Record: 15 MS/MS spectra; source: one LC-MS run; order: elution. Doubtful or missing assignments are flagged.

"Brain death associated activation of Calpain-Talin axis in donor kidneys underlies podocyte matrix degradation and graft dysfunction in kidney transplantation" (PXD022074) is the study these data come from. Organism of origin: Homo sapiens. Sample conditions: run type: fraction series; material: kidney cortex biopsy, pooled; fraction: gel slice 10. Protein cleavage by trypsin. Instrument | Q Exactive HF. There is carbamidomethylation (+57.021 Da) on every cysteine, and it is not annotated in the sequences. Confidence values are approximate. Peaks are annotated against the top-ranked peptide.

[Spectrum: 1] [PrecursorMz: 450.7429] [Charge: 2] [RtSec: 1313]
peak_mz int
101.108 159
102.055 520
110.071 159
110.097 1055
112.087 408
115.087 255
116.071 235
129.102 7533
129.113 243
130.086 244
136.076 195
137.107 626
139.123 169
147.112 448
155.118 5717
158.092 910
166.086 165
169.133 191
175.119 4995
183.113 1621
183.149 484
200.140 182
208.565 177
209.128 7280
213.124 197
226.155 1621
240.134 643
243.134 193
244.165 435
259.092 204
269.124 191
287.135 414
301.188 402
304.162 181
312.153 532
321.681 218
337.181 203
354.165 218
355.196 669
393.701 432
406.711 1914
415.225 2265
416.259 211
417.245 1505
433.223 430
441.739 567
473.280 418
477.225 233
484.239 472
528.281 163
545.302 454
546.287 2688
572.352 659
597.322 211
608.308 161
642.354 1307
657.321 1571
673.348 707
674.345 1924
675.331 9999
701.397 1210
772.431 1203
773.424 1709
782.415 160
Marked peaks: 675.331: y5 | 209.128: b2-NH3 | 175.119: y1 | 546.287: y4 | 226.155: b2 | 657.321: y5-H2O | 417.245: y3 | 158.092: y1-NH3 | 355.196: b3 | 441.739: parent-H2O(2+) | 102.055: Imm-E | 484.239: b4 | 393.701: y6-NH3(2+) | 287.135: y2-NH3 | 112.087: Imm-R-NH3 | 129.113: Imm-R | 597.322: b5 | 259.092: EE internal | 243.134: EL internal | 304.162: y2 | 528.281: y4-H2O | 101.108: Imm-K
Possible identities:
- [+26.0157]-AKEELER - 85%

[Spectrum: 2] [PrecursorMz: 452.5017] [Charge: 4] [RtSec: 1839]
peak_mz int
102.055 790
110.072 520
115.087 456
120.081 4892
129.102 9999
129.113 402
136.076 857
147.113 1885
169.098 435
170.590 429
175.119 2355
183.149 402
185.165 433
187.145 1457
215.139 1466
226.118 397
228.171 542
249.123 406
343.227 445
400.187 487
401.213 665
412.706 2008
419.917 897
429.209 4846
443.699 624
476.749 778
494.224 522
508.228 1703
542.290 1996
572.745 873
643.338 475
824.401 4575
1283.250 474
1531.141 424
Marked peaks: 429.209: b3 | 824.401: y7 | 175.119: y1 | 412.706: y7(2+) | 542.290: b4 | 102.055: Imm-E | 476.749: y8(2+) | 401.213: a3 | 110.072: Imm-H | 643.338: b5 | 129.113: Imm-R
Possible identities:
- [+42.0106]-RTEITIVKPQESAHR - 35%

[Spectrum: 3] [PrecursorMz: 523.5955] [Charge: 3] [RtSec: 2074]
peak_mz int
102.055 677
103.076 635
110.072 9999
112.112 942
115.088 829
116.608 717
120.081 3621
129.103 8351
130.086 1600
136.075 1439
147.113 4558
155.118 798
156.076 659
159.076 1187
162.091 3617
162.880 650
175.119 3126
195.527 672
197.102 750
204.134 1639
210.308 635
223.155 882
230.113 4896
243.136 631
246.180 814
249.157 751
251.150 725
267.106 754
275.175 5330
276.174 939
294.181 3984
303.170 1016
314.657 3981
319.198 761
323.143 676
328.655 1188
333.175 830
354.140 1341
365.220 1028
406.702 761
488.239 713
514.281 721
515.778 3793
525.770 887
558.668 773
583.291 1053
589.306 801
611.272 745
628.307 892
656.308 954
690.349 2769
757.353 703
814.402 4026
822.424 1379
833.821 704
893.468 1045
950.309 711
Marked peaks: 110.072: Imm-H | 129.103: y1-H2O | 275.175: a2 | 147.113: y1 | 814.402: y8 | 204.134: y2 | 130.086: y1-NH3 | 136.075: Imm-Y | 354.140: ESH internal | 328.655: b5(2+) | 303.170: b2 | 656.308: b5 | 112.112: a1 | 628.307: a5 | 525.770: y10(2+) | 333.175: y3 | 406.702: b7(2+) | 102.055: Imm-E
Possible identities:
- [+26.0157]-IYESHVGISSHEGK - 85%

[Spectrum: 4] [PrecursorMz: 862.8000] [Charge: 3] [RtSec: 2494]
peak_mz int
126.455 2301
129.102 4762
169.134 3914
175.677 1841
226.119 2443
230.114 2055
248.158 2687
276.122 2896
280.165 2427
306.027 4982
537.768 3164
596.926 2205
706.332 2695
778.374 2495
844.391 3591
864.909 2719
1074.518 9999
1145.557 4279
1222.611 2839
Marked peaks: 1074.518: y10 | 129.102: y1-H2O | 1145.557: y11 | 537.768: y10(2+) | 248.158: y2 | 778.374: y7
Possible identities:
- LKTVTSGSIQPVTQAPQAGQMVDTK with an M+1 precursor - 60%

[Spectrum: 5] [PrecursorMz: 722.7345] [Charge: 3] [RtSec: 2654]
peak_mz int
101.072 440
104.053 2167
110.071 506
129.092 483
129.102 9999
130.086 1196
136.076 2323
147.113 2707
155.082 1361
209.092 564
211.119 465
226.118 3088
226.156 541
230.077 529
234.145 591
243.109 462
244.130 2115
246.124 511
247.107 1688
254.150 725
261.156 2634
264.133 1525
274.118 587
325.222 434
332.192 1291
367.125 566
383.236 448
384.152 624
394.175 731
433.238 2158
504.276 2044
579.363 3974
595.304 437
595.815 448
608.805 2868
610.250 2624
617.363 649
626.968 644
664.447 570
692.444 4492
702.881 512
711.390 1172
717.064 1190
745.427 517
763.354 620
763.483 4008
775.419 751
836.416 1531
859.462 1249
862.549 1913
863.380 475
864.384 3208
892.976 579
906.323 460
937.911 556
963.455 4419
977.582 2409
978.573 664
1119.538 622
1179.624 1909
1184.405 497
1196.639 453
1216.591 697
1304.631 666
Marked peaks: 129.102: y1-H2O | 692.444: b6 | 763.483: b7 | 579.363: b5 | 147.113: y1 | 261.156: y2 | 977.582: b9 | 433.238: y4 | 244.130: y2-NH3 | 504.276: y5 | 862.549: b8 | 1179.624: b11 | 332.192: y3 | 859.462: y8 | 130.086: y1-NH3 | 717.064: parent-NH3(3+) | 711.390: b13(2+) | 775.419: b14(2+) | 1304.631: y12 | 617.363: y6 | 664.447: a6 | 745.427: y7 | 702.881: b13-NH3(2+) | 243.109: NQ internal | 383.236: b3 | 101.072: Imm-Q | 595.304: y11(2+)
Possible identities:
- [+42.0106]-ARIPVIAVDSDKNQLATANK - 60%

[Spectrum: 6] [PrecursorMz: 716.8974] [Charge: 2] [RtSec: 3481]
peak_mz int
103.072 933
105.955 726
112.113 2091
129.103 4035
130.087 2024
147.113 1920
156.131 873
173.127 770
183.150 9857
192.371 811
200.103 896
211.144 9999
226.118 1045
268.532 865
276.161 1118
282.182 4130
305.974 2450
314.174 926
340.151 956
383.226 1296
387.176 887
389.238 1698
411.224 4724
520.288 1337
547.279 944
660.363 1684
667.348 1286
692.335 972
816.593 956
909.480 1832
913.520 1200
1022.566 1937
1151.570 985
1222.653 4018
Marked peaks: 211.144: b2 | 183.150: a2 | 411.224: b4 | 282.182: b3 | 129.103: y1-H2O | 1222.653: y10 | 112.113: a1 | 130.087: y1-NH3 | 1022.566: y8 | 147.113: y1 | 909.480: y7 | 389.238: y3 | 520.288: y4 | 383.226: a4 | 667.348: y5 | 913.520: b8
Possible identities:
- [+26.0157]-LAAELNKFMLEK - 80%

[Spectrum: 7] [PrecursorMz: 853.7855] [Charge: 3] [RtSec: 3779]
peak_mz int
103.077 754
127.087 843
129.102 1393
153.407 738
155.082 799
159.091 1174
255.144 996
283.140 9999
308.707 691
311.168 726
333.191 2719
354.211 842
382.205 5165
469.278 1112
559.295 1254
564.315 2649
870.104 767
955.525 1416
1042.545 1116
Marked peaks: 283.140: b3 | 382.205: b4 | 333.191: y2 | 564.315: b6-H2O | 955.525: y8 | 129.102: y1-H2O | 159.091: Imm-W | 1042.545: y9 | 255.144: a3 | 127.087: a2 | 354.211: a4 | 155.082: b2
Possible identities:
- [+26.0157]-AGQVVTIWAAGAGATHSPPTDLVWK - 40%

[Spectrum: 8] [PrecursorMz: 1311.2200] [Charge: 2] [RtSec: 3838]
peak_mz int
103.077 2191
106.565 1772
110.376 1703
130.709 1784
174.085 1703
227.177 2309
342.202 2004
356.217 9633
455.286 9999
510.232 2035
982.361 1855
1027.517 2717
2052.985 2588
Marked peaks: 455.286: b4 | 356.217: b3 | 227.177: b2 | 342.202: LEV internal
Possible identities:
- LLEVIPSQYSSPTTIATVMNLSKK with an M+1 precursor - 45%
- LLEVIPSQYSSPTTIATVMN[+0.9840]LSKK - 10%
A deamidated peptide is hard to tell from a heavier isotope of the unmodified one.

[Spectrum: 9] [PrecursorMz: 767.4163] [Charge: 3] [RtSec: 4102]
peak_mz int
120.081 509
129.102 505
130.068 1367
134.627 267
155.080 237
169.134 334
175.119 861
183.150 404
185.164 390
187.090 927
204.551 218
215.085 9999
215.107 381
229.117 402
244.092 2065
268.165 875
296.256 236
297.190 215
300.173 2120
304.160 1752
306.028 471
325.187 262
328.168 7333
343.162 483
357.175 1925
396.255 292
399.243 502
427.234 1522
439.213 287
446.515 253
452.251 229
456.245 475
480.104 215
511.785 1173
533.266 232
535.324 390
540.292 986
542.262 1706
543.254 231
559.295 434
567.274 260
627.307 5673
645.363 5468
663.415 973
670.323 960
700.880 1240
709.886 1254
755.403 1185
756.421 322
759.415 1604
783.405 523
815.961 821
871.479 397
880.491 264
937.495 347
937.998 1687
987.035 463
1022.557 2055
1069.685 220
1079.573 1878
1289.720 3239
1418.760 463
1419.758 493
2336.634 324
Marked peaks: 215.085: b2 | 328.168: b3 | 627.307: y5 | 645.363: y12(2+) | 1289.720: y12 | 300.173: a3 | 244.092: DQ internal | 1022.557: y9 | 357.175: DQL internal | 1079.573: y10 | 304.160: y2 | 542.262: b5 | 759.415: y14(2+) | 427.234: b4 | 130.068: a1 | 709.886: y13(2+) | 700.880: y13-H2O(2+) | 755.403: y6 | 511.785: y9(2+) | 540.292: y10(2+) | 670.323: b6 | 187.090: a2 | 268.165: PLG internal | 175.119: y1 | 815.961: y15(2+) | 783.405: b7 | 399.243: a4 | 1419.758: y13+i | 343.162: VDQ internal | 456.245: LVDQ internal | 987.035: y18(2+) | 1418.760: y13 | 229.117: VE internal | 871.479: y16-NH3(2+) | 535.324: PLGPGL internal | 937.495: y17(2+) | 325.187: LGPG internal | 155.080: GP internal | 452.251: KPPE internal
Possible identities:
- [+26.0157]-MGLVDQLVEPLGPGLKPPEER - 90%

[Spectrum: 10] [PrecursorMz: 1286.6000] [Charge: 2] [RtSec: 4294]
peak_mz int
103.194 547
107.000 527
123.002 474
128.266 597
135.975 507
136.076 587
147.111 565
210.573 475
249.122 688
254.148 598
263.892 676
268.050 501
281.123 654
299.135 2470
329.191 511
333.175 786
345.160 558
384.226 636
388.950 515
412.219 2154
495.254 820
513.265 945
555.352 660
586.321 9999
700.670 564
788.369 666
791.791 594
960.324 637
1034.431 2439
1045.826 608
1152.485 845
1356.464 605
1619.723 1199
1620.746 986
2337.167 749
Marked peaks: 586.321: y6 | 1619.723: y15 | 513.265: PSNLT internal | 1152.485: y11 | 333.175: y3 | 249.122: a2 | 788.369: y8 | 254.148: PGV internal | 136.076: Imm-Y | 147.111: y1
Possible identities:
- EFYPSNLTPLWAGCFSDPGVADK with an M+1 precursor - 85%
- EFYPSN[+0.9840]LTPLWAGCFSDPGVADK - 5%
A deamidated peptide is hard to tell from a heavier isotope of the unmodified one.

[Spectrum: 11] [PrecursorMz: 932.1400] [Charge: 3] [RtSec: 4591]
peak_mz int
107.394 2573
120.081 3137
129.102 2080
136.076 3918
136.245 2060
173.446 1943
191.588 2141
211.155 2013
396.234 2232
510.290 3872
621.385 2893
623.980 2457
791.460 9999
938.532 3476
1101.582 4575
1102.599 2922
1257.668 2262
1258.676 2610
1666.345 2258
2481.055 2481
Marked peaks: 791.460: y7 | 1101.582: y9 | 136.076: Imm-Y | 510.290: y4 | 938.532: y8 | 120.081: Imm-F | 1258.676: y11+i | 1257.668: y11 | 396.234: y7(2+) | 129.102: y1-H2O
Possible identities:
- N[+0.9840]GVNQGVAYKDIFEGVYFPAISLYK with an M+1 precursor - 40%
- NGVN[+0.9840]QGVAYKDIFEGVYFPAISLYK with an M+1 precursor - 10%

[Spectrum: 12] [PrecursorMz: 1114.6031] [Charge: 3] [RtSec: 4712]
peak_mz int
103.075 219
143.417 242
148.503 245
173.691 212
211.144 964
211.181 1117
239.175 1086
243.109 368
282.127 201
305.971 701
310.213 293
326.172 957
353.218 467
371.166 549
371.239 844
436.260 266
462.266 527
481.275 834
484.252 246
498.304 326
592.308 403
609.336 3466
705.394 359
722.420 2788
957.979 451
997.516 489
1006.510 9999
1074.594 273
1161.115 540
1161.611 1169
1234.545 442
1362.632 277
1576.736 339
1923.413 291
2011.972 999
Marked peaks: 1006.510: y17(2+) | 609.336: b5 | 722.420: b6 | 1161.611: y20(2+)+i | 211.181: a2 | 239.175: b2 | 211.144: PL internal | 326.172: DPL internal | 481.275: b4 | 371.166: NQQ internal | 1161.115: y20(2+) | 462.266: y4 | 997.516: y17-H2O(2+) | 353.218: b3 | 957.979: y16(2+) | 1234.545: y10 | 592.308: b5-NH3 | 243.109: NQ internal | 705.394: b6-NH3 | 310.213: PLV internal | 1362.632: y11 | 484.252: NQQL internal
Possible identities:
- [+26.0157]-LVNQQLLADPLVPPQLTIKDFYMTDSISR - 40%

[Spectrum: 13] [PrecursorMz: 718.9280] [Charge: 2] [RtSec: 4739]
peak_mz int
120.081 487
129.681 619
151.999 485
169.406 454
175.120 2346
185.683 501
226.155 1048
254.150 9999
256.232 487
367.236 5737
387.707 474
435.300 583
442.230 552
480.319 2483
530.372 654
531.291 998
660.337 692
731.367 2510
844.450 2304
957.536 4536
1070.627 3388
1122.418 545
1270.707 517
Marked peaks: 254.150: b2 | 367.236: b3 | 957.536: y9 | 1070.627: y10 | 731.367: y7 | 480.319: b4 | 175.120: y1 | 844.450: y8 | 226.155: a2 | 531.291: y5 | 660.337: y6
Possible identities:
- [+26.0157]-LNIIIIAEGAIDR - 85%

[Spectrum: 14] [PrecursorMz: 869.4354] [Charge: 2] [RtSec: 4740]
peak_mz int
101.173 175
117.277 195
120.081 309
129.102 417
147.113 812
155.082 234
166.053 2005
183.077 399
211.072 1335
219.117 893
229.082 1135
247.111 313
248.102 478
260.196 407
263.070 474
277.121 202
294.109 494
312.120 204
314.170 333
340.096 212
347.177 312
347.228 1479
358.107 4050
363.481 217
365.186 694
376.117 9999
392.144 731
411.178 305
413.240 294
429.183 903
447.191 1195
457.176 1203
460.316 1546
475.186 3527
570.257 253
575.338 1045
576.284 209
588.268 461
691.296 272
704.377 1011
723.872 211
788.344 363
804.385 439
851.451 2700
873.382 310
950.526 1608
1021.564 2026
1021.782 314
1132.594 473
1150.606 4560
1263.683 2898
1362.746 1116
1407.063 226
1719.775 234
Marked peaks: 376.117: b3 | 1150.606: y10 | 358.107: b3-H2O | 475.186: b4 | 1263.683: y11 | 851.451: y7 | 1021.564: y9 | 950.526: y8 | 460.316: y4 | 347.228: y3 | 211.072: b2-H2O | 457.176: b4-H2O | 447.191: a4 | 229.082: b2 | 1362.746: y12 | 575.338: y5 | 704.377: y6 | 219.117: M[+15.9949]V-CO internal | 147.113: y1 | 392.144: FED internal | 263.070: DM[+15.9949] internal | 1132.594: y10-H2O | 588.268: b5 | 129.102: y1-H2O | 260.196: y2 | 788.344: b7 | 314.170: IEA internal | 247.111: M[+15.9949]V internal | 120.081: Imm-F | 413.240: VIEA internal | 570.257: b5-H2O | 312.120: b3-CH4SO | 277.121: FE internal
Possible identities:
- [+42.0106]-ADM[+15.9949]VIEAVFEDLSLK - 75%

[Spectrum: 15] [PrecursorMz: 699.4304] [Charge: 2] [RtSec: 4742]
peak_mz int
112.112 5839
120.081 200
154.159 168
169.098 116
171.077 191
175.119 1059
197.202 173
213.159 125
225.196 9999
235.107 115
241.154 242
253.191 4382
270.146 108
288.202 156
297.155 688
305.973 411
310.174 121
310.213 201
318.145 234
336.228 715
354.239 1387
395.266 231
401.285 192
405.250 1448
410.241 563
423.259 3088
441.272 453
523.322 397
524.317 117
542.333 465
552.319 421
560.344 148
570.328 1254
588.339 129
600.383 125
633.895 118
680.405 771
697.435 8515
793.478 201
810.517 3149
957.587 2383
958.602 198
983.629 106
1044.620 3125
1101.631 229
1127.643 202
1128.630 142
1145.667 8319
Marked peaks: 225.196: a2 | 697.435: y6 | 1145.667: y10 | 112.112: a1 | 253.191: b2 | 810.517: y7 | 1044.620: y9 | 423.259: b4-H2O | 957.587: y8 | 354.239: b3 | 570.328: b5-H2O | 175.119: y1 | 680.405: y6-NH3 | 336.228: b3-H2O | 297.155: PAQ internal | 410.241: LPAQ internal | 441.272: b4 | 523.322: PAQLL internal | 120.081: Imm-F | 401.285: y3 | 288.202: y2 | 560.344: a5 | 1128.630: y10-NH3 | 588.339: b5 | 600.383: y5 | 169.098: PA internal | 235.107: SF internal
Possible identities:
- [+26.0157]-LLTSFLPAQLLR - 80%